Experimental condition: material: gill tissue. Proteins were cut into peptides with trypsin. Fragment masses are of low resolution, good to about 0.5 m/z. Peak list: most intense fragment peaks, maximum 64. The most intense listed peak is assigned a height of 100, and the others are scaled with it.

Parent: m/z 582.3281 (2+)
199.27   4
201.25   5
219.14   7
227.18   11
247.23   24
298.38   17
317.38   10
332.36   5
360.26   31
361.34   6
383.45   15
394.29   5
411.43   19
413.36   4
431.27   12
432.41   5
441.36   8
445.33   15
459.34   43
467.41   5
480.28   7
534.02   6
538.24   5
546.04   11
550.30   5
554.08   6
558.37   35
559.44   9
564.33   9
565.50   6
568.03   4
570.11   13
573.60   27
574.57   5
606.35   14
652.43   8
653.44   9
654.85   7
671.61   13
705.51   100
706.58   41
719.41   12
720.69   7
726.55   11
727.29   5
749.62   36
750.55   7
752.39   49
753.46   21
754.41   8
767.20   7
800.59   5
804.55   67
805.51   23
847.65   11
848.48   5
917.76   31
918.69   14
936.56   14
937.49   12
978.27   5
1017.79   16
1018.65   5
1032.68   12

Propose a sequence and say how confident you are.
  MDIVFIQGLK, probability 99%

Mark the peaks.
219.14 = a2, 247.23 = b2, 317.38 = y3, 332.36 = a3, 360.26 = b3, 361.34 = b3 iso1, 431.27 = a4, 441.36 = b4-H2O, 445.33 = y4, 459.34 = b4, 558.37 = y5, 559.44 = y5 iso1, 573.60 = prec-H2O++, 606.35 = b5, 705.51 = y6, 706.58 = y6 iso1, 719.41 = b6, 804.55 = y7, 805.51 = y7 iso1, 847.65 = b7, 848.48 = b7 iso1, 917.76 = y8, 918.69 = y8 iso1, 1032.68 = y9

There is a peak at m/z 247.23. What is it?
The ion b2 accounts for m/z 247.23: the first 2 residues (MD), charge 1+.